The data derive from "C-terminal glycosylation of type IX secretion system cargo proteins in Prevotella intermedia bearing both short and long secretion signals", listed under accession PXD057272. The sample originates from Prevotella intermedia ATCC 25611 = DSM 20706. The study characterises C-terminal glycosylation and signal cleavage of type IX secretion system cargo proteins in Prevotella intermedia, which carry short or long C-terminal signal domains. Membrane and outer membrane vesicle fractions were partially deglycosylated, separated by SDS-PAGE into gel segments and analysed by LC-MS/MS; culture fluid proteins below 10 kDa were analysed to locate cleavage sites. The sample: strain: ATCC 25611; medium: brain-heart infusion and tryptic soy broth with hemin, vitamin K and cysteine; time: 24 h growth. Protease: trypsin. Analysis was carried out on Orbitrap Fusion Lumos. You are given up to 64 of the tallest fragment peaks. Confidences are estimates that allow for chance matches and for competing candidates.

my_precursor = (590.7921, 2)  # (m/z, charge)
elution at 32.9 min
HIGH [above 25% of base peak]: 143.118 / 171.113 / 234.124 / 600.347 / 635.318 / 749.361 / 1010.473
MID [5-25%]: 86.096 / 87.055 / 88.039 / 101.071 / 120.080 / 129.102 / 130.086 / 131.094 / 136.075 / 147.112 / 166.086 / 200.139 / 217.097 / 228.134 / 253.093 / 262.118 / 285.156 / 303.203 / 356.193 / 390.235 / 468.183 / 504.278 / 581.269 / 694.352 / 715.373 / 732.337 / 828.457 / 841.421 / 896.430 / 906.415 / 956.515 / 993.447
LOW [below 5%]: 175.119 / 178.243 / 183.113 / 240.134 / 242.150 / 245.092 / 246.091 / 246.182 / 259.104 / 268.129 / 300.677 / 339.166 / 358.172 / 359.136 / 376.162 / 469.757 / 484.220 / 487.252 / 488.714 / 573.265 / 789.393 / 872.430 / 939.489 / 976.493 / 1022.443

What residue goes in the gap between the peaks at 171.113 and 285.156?
The observed gap, 114.043, agrees with the residue mass of asparagine (N), 114.043.

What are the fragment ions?
y1	147.112
y2	246.182
y3	303.203
y4	390.235
y5	504.278
y6	635.318
y7	749.361
y8	896.430
y9	1010.473
b2	171.113
b3	285.156
y1-H2O	129.102
y1-NH3	130.086
y5-NH3	487.252
y7-NH3	732.337
y9-NH3	993.447
b3-NH3	268.129
a2	143.118
internal IN-CO	200.139
internal IN	228.134
internal NF-CO	234.124
internal NM	246.091
internal NSG	259.104
internal NF	262.118
internal NSGV	358.172
internal NFN	376.162
immonium L/I	86.096
immonium N	87.055
immonium F	120.080

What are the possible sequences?
GINFNMNSGVK
Assignment confidence: secure

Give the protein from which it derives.
Dihydrolipoyl dehydrogenase (lpdA, A0A2D3N8D9), residues 225 to 235; number of other genes with the same peptide: 1.

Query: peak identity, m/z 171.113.
m/z 171.113 corresponds to b2, i.e. the first 2 residues (GI), charge 1+.

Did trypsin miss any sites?
None were missed.